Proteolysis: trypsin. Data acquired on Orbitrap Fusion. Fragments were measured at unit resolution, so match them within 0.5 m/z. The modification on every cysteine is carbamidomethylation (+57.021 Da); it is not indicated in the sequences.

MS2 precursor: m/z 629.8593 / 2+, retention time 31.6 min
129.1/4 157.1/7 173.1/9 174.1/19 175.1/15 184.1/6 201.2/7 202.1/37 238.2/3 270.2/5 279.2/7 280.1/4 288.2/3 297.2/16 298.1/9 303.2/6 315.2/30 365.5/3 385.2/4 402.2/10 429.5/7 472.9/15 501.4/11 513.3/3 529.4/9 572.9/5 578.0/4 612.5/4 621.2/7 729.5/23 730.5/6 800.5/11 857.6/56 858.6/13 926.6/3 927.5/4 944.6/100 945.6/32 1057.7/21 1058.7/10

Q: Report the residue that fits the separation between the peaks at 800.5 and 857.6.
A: Spacing 57.1 -> glycine (G), residue mass 57.0.

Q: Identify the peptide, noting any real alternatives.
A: NSLSGAVEVVKR
Probability correct: 0.99

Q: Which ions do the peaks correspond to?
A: y9 944.6, y8 857.6, b2 202.1, y9 M+1 945.6, b3 315.2, y6 729.5, y10 1057.7, a2 174.1, b3-H2O 297.2, y1 175.1, y9^2+ 472.9, y8 M+1 858.6, y4 501.4, y7 800.5, y10 M+1 1058.7, b4 or y3 402.2, y10^2+ 529.4, y1-H2O 157.1, y8^2+ 429.5, y2 303.2, b2-H2O 184.1, y11^2+ 572.9, y9-NH3 927.5, b4-NH3 385.2, y9-H2O 926.6, b6-NH3 513.3, y6^2+ 365.5

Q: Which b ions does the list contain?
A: b2 and b3.